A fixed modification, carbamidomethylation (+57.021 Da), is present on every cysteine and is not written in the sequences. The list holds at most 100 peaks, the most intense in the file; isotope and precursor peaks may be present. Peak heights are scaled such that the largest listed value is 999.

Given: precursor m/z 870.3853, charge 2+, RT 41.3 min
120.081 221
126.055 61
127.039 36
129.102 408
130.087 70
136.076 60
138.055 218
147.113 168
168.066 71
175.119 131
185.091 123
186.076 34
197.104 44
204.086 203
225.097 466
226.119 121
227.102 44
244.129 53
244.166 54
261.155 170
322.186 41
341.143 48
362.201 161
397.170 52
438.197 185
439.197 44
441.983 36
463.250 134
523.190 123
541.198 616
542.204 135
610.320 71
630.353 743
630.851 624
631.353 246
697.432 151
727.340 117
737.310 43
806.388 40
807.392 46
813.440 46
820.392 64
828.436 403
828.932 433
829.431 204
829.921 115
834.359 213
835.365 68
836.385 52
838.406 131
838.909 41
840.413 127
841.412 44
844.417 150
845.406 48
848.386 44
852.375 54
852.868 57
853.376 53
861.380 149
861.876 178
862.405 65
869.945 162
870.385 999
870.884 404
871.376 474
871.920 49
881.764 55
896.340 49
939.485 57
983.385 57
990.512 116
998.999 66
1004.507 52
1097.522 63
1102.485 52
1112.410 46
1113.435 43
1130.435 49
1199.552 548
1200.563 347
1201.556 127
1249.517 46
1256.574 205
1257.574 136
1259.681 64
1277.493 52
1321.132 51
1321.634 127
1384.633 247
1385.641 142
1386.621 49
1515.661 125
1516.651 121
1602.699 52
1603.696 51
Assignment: HSSNDPEESFFTTNK, probability 0.90
Modified residues: none
Elemental formula: C74H106N20O29
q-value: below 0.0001
From protein: Protein farnesyltransferase/geranylgeranyltransferase type-1 subunit alpha (100123894, A0A7M7HGB0)
Taxon: Nasonia vitripennis
Assignments: 541.198: b5 | 1199.552: y10 | 225.097: b2 | 129.102: y1-18 | 1200.563: y10 isotope | 120.081: immonium F | 861.876: precursor-17(2+) | 261.155: y2 | 147.113: y1 | 362.201: y3 | 844.417: y7 | 861.380: precursor-18(2+) | 542.204: b5 isotope | 463.250: y4 | 1515.661: y13 | 523.190: b5-18 | 1516.651: y13 isotope | 610.320: y5 | 130.087: y1-17 | 983.385: b9 | 244.129: y2-17 | 1277.493: b11 | 1602.699: y14 | 1102.485: y9 | 1603.696: y14 isotope | 1130.435: b10 | 896.340: b8 | 1249.517: a11 | 1112.410: b10-18 | 197.104: a2 | 227.102: int. PE | 737.310: int. PEESFF

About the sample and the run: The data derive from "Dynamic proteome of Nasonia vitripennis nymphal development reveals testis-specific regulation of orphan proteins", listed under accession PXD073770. This sample is of Nasonia vitripennis origin. Proteomic profiling of heads, legs and testes of Nasonia vitripennis males across four successive pupal stages (white, red-eyed white, bicolor, black nymph), with a focus on testis differentiation. Each tissue and stage was sampled as three independent pools of 64 wasps. Digestion was done with trypsin. The experiment used Q Exactive HF as its mass spectrometer.